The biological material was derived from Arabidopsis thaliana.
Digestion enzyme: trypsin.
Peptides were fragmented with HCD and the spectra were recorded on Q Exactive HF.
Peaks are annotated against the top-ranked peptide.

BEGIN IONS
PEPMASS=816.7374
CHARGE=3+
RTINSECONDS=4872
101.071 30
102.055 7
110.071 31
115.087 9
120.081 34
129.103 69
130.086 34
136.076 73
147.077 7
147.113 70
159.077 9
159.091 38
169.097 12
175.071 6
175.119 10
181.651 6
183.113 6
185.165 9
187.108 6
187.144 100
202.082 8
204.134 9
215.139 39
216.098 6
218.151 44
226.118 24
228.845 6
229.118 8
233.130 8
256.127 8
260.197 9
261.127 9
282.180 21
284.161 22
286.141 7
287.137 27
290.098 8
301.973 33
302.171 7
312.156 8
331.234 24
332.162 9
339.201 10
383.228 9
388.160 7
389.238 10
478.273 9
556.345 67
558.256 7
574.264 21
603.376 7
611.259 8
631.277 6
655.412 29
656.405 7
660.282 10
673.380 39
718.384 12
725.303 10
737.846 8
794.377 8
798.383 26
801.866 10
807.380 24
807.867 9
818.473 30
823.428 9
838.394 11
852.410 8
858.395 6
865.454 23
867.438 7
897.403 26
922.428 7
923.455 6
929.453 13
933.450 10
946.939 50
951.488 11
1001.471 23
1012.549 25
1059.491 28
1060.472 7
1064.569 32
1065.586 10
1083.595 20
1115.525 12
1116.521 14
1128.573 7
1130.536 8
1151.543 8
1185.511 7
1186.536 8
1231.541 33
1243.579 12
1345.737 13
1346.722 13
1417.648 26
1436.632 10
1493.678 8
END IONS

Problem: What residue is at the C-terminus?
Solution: Lysine, K.

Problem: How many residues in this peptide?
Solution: 21 residues.

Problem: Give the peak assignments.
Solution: 147.113 = y1; 218.151 = y2; 331.234 = y3; 556.345 = y5; 655.412 = y6; 818.473 = y7; 478.273 = y8^2+; 1012.549 = y9; 1083.595 = y10; 929.453 = b7; 1115.525 = b9; 558.256 = b9^2+; 1436.632 = b12; 1493.678 = b13; 897.403 = b15^2+; 946.939 = b16^2+; 1059.491 = b18^2+; 1151.543 = b20^2+; 129.103 = y1-H2O; 130.086 = y1-NH3; 1185.511 = b10-NH3; 339.201 = internal PQL; 101.071 = Q immonium; 102.055 = E immonium; 110.071 = H immonium; 120.081 = F immonium; 136.076 = Y immonium; 1116.521 = b9 isotope

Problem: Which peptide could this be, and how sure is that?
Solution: {"YRDFYIAGESYAGHYVPQLAK": "99%"}
Probable second peptide in the scan: TISVTEYLNYEDGK, charge 2, m/z 816.39; its peaks: 204.134 = y2; 215.139 = b2; 302.171 = b3; 838.394 = y7; 1231.541 = y10; 1417.648 = y12